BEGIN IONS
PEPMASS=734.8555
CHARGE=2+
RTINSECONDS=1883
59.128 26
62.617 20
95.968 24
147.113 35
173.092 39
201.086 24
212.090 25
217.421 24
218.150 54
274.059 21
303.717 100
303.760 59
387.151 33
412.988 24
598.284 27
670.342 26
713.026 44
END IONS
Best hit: EAADATLAQHGADAK
Estimated confidence: high, 90%
Other contenders: none close
Modifications: none
Monoisotopic mass: 1467.6954 Da
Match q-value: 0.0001
Protein match: Exopolysaccharide export protein/domain GumC/Wzc1 (GumC) (R53137_KAKDMLNK_00104, A0ABN9YNG7)
Species: Fructobacillus tropaeoli
Neutral mass: 1467.696 Da
Residues the ladder does not order: A3-D4, A5-D13
Fragment ions:
y1	147.113
a2	173.092
b2	201.086
y2	218.150
b4	387.151
y14++	670.342

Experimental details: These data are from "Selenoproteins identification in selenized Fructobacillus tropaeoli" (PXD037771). This sample is of Fructobacillus tropaeoli origin. Conditions of this sample: strain: CRL 2034; material: cell-free extract; medium: MRSf; time: 24 h growth; extract: size-exclusion chromatography selenium peak fraction, trypsin digest. Digested with trypsin. Spectra were acquired by HCD fragmentation; the instrument was Q Exactive HF.